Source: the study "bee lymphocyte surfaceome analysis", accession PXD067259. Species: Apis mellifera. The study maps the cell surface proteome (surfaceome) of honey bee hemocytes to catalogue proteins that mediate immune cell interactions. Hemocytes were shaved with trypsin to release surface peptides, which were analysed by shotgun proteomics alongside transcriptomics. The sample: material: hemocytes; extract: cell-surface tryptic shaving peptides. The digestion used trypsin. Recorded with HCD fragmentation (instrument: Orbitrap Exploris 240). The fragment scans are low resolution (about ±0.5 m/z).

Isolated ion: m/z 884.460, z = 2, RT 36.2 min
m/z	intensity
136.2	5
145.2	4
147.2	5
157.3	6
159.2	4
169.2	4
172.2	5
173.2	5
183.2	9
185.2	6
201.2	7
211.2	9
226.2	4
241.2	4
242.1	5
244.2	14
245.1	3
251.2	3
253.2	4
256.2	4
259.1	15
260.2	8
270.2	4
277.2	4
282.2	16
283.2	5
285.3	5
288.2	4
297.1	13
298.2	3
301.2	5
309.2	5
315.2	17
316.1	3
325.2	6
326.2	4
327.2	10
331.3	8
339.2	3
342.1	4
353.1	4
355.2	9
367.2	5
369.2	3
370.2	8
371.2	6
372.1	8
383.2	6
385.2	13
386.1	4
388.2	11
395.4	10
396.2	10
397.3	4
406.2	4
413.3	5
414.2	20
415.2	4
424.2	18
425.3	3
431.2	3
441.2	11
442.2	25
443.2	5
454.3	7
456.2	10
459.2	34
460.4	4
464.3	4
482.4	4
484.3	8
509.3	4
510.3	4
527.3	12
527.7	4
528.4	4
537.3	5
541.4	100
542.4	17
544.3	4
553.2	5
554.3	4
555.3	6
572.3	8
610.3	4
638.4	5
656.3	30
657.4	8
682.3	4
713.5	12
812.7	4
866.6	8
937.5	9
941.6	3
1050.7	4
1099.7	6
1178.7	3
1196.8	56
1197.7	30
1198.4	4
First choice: SGNEAIPSAEVGDPLALK, very strong, 99%
Chemical formula: C76H126N20O28 | Monoisotopic mass: 1766.9050 Da | Cleavages seen: 13 of 17 | From protein: Uncharacterized protein LOC413256 (413256, A0A7M7GL48) | Species: Apis mellifera | Order not shown by the fragments: S1-G2, S8-A9, E10-V11, P14-L15
Identified fragments: b2 145.2, y1 147.2, b3-H2O 241.2, b3-NH3 242.1, b3 259.1, y2 260.2, y3 331.3, b4-H2O 370.2, b4 388.2, a5 431.2, b5-H2O 441.2, b5-NH3 442.2, b5-NH3 iso1 443.2, b5 459.2, b5 iso1 460.4, y5 541.4, y5 iso1 542.4, a6 544.3, b6-NH3 555.3, b6 572.3, y6 656.3, y6 iso1 657.4, y7 713.5, y9 941.6, y11 1099.7, y12-H2O 1178.7, y12 1196.8, y12 iso1 1197.7